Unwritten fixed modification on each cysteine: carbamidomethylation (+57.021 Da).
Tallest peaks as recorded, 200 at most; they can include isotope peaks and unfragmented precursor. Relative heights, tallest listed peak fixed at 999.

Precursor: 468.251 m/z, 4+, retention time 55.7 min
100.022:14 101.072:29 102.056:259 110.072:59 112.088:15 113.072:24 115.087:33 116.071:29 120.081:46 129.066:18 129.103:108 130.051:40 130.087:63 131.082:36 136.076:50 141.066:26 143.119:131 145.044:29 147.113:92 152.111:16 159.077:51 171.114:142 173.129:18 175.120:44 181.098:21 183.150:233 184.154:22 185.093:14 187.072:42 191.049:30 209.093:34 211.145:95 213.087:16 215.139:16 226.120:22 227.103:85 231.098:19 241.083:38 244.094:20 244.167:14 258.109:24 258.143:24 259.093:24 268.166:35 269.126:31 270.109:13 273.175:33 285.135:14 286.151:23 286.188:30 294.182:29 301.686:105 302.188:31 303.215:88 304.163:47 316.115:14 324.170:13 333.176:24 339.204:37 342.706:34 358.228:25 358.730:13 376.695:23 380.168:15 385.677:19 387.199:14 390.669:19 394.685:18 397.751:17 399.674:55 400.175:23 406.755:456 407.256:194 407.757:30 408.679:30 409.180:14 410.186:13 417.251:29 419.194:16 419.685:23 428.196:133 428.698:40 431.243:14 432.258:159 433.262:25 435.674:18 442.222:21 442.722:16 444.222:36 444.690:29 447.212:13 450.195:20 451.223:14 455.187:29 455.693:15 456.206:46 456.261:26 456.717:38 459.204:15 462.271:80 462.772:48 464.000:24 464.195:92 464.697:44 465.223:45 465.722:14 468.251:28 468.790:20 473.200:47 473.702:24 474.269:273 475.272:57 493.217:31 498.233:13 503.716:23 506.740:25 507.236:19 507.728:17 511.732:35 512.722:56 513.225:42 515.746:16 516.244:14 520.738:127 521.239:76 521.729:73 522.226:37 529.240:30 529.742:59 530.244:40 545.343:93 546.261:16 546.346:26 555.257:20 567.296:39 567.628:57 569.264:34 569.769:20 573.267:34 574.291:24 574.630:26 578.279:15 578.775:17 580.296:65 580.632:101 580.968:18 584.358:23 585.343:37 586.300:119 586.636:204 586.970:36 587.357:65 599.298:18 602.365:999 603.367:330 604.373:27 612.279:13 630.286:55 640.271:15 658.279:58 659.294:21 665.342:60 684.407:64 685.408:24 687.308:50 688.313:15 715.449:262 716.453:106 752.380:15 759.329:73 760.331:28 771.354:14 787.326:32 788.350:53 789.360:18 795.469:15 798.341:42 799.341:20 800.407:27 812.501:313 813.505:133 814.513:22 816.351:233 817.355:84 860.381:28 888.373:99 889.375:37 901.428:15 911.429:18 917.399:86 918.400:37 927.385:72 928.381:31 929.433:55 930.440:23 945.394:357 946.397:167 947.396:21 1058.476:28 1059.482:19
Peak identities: 147.113 = y1 +K, 303.215 = y2 +R, 152.111 = y2^2+, 432.258 = y3 +E, 545.343 = y4 +I, 273.175 = y4^2+, 602.365 = y5 +G, 301.686 = y5^2+, 715.449 = y6 +L, 358.228 = y6^2+, 812.501 = y7 +P, 406.755 = y7^2+, 567.296 = y15^3+, 586.300 = y16^3+ +G, 171.114 = b2 +LG, 929.433 = b9, 465.223 = b9^2+, 1058.476 = b10 +E, 529.742 = b10^2+, 129.103 = y1-18, 130.087 = y1-17, 286.188 = y2-17, 584.358 = y5-18, 585.343 = y5-17, 795.469 = y7-17, 397.751 = y7-18^2+, 462.271 = y8-18^2+, 911.429 = b9-18, 520.738 = b10-18^2+, 569.264 = b11-18^2+, 143.119 = a2, 244.167 = a3, 468.251 = parent^4+, 131.082 = int GT-28, 141.066 = int GT-18, 159.077 = int GT, 183.150 = int PL-28, 187.072 = int EG, 209.093 = int EP-18, 211.145 = int PL, 213.087 = int TE-18, 227.103 = int EP, 231.098 = int TE, 241.083 = int EE-18, 244.094 = int EGG, 259.093 = int EE, 268.166 = int PLG, 286.151 = int ER, 316.115 = int GEE, 387.199 = int TER, 444.222 = int GTER, 456.261 = int GIER, 516.244 = int TERE, 102.056 = imm E, 112.088 = imm R-17, 184.154 = int PL-28 iso1, 302.188 = y5^2+ iso1, 358.730 = y6^2+ iso1, 407.256 = y7^2+ iso1, 407.757 = y7^2+ iso2, 433.262 = y3 iso1, 462.772 = y8-18^2+ iso1, 465.722 = b9^2+ iso1, 521.239 = b10-18^2+ iso1, 530.244 = b10^2+ iso1, 546.346 = y4 iso1, 567.628 = y15^3+ iso1, 569.769 = b11-18^2+ iso1, 586.636 = y16^3+ iso1, 586.970 = y16^3+ iso2, 603.367 = y5 iso1, 604.373 = y5 iso2, 716.453 = y6 iso1, 813.505 = y7 iso1, 814.513 = y7 iso2, 930.440 = b9 iso1, 1059.482 = b10 iso1
Leading candidate: LGTEREGGEEPLGIERK
Posterior probability: 99%
PTMs: none
Formula: C78H132N24O29
Monoisotopic mass: 1868.9592 Da
Share of listed intensity explained: 57%
Bonds covered: 10 of 16
Source protein: Paralemmin-3 (PALM3, A6NDB9)
Location: 443-459
Protein's organism: Homo sapiens
Neutral mass: 1868.975 Da

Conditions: Origin (species): Homo sapiens. The sample: method: Q Exactive, LC-MS/MS. Digestion: trypsin. Fragmentation was done with HCD.